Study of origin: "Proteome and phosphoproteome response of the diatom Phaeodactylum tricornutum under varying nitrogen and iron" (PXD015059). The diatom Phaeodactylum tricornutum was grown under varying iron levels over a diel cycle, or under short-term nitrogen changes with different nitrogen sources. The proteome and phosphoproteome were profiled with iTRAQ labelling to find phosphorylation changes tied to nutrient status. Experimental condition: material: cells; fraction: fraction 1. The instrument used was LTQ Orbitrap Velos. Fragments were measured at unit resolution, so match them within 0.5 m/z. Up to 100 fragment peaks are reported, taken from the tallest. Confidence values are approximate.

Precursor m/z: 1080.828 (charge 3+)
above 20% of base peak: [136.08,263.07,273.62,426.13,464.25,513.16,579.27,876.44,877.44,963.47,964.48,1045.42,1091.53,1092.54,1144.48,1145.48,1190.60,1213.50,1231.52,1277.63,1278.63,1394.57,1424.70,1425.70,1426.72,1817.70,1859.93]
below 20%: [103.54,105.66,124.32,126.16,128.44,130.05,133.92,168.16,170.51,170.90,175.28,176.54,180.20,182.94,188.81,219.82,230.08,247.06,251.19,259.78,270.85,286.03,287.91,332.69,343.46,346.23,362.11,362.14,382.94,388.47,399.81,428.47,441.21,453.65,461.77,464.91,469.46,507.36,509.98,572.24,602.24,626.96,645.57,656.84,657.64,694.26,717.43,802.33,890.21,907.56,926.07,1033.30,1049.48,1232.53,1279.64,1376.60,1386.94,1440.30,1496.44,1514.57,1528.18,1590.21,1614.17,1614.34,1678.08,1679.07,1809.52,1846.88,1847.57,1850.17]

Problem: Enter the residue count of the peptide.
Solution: 27 residues in total.

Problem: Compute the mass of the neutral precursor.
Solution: It is 3239.462 Da, since (m/z − 1.00728) × 3 gives that value.

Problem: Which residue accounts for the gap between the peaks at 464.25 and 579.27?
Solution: Subtraction gives 115.02, which matches the residue mass of aspartate (D) (115.03).

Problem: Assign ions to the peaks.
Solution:
y1 175.28
y4 464.25
y5 579.27
y6 694.26
y10 1190.60
y11 1277.63
y17 2+ 1049.48
y26 2+ 1440.30
b1 362.14
b15 2+ 926.07
y9-H3PO4 963.47
y9-H3PO4 isotope 964.48
y11 isotope 1278.63

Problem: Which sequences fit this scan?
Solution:
  [iTRAQ8plex]-GPGAGIAALMRWVS[Phospho]VLSES[Phospho]EADDDSSR, 0.85
  [iTRAQ8plex]-GPGAGIAALMRWVS[Phospho]VLS[Phospho]ESEADDDSSR, 0.10
The peaks do not settle the modification site.

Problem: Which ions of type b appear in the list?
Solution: b1 and b15.

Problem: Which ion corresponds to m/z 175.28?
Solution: Ion: y1. m/z: 175.28. Corresponds to the last residue (R), charge 1+.

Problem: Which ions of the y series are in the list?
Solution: y1, y4, y5, y6, y10, y11, y17 and y26.